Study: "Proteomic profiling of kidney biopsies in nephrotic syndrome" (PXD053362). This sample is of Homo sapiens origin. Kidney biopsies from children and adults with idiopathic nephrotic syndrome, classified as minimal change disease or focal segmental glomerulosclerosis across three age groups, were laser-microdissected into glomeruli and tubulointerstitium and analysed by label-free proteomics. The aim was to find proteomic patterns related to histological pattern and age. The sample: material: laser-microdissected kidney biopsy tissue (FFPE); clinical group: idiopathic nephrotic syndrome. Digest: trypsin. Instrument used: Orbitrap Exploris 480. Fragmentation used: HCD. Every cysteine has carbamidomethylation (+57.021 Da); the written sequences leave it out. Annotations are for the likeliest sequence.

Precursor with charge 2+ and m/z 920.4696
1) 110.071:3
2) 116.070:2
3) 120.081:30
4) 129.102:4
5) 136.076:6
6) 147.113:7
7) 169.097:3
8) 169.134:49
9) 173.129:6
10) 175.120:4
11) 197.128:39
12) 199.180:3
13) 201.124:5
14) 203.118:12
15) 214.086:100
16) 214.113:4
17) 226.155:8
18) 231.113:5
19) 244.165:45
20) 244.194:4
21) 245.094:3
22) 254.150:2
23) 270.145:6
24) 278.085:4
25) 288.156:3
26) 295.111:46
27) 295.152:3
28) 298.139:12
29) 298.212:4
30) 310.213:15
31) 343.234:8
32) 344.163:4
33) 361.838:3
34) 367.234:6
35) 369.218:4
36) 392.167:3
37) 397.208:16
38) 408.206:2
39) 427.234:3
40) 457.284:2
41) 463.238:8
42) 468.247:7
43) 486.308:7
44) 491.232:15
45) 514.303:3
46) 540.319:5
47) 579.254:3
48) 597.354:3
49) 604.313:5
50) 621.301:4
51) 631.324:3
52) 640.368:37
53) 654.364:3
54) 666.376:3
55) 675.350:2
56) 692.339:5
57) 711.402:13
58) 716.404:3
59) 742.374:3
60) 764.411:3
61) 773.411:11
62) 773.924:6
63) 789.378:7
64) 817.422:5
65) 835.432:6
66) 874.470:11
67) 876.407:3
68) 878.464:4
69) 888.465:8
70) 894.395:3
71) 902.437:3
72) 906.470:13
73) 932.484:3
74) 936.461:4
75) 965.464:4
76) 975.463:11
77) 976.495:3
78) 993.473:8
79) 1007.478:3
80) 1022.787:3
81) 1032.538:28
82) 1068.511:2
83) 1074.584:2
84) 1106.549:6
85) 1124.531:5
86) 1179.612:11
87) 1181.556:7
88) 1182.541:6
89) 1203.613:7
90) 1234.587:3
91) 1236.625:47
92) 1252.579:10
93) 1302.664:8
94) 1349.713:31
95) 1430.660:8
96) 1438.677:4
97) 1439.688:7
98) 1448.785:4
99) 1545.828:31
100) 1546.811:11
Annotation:
mz,ion
120.081,immonium F
129.102,y1-H2O
136.076,immonium Y
147.113,y1
169.097,internal AP
169.134,internal PV-CO
197.128,internal PV
226.155,y2-H2O
231.113,b2-CH4SO
244.165,y2
245.094,internal M(ox)P
295.111,b2
298.139,internal PAE
310.213,internal PVL
343.234,y3
344.163,internal M(ox)PV
367.234,internal PVLG
392.167,b3
397.208,internal PAEV
427.234,b4-CH4SO
463.238,a4
491.232,b4
514.303,internal PVLGF
540.319,b5-CH4SO
604.313,b5
640.368,y6
675.350,y13++
711.402,y7
764.411,y15-H2O++
773.411,y15++
874.470,y8
1032.538,y10
1179.612,y11
1236.625,y12
1349.713,y13
1448.785,y14
1545.828,y15
Possible peptides:
  FM(ox)PVLGFGTYAPAEVPK | confident
Mods: oxidation on M2; Chemical formula: C88H130N18O23S; Monoisotopic mass: 1838.9277 Da; Intensity explained: 59%; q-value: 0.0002; Measured neutral mass: 1838.925 Da; Peptide ends: one end was not made by the enzyme